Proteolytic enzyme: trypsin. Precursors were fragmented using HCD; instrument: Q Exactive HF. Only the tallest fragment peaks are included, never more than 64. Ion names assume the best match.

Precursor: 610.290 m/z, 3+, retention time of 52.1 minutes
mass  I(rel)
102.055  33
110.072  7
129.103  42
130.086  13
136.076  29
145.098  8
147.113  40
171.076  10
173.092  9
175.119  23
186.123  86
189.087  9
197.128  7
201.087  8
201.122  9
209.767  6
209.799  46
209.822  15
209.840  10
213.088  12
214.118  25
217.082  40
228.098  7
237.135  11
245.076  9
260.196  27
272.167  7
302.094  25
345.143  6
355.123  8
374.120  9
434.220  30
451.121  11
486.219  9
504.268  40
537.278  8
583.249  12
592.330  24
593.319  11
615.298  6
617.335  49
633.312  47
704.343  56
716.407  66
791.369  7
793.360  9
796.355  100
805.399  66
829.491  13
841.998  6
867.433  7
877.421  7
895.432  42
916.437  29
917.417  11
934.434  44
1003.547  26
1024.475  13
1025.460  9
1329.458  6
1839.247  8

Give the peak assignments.
b8 at 796.355 | a2 at 186.123 | y7 at 805.399 | y6 at 704.343 | y5 at 633.312 | y8 at 934.434 | b9 at 895.432 | y1-H2O at 129.103 | int(ED-CO) at 217.082 | y4 at 504.268 | y1 at 147.113 | immonium E at 102.055 | y8-H2O at 916.437 | y2 at 260.196 | b2 at 214.118 | y1-NH3 at 130.086 | b10 at 1024.475 | y8-NH3 at 917.417 | int(VH) at 237.135 | int(ED) at 245.076 | int(TA) at 173.092 | int(EDE) at 374.120 | int(TA-CO) at 145.098 | int(AE) at 201.087 | b5 at 537.278 | immonium H at 110.072 | a9 at 867.433 | b9-H2O at 877.421 | y5-H2O at 615.298

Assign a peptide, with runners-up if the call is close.
NVVHSSDGVETAEDEIK
Probability: 0.99
Other contenders: none close

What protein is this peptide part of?
Nucleoside diphosphate kinase (BSQ49_05360, A0A3Q8CSQ7, Liquorilactobacillus hordei), residues 118 to 134.

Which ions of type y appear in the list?
y1, y2, y4, y5, y6, y7 and y8.